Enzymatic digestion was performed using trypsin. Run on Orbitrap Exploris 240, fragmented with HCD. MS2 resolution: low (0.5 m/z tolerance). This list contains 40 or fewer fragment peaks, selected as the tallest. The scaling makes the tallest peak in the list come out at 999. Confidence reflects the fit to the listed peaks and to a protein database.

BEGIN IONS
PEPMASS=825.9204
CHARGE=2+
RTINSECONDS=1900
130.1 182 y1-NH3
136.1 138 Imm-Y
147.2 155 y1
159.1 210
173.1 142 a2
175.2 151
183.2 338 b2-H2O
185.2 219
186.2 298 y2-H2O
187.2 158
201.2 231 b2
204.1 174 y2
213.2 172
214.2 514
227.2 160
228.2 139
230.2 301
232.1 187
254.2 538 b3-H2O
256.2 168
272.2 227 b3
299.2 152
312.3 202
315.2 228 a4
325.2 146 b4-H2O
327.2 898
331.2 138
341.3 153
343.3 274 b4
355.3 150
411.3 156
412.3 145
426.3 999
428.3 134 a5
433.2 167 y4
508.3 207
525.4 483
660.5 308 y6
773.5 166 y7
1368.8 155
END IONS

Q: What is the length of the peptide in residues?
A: Length: 16 residues.

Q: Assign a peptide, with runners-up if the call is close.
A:
1. ISAAIDSGYILNNDGK (confidence 0.99)

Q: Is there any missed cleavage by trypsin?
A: No missed cleavages.

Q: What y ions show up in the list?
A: y1, y2, y4, y6 and y7.

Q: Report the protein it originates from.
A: Hexamerin 70a (Hex70a, A0A8U0WQF3), residues 334 to 349.

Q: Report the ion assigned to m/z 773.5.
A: That's y7 at m/z 773.5, in other words the last 7 residues (ILNNDGK), charge 1+.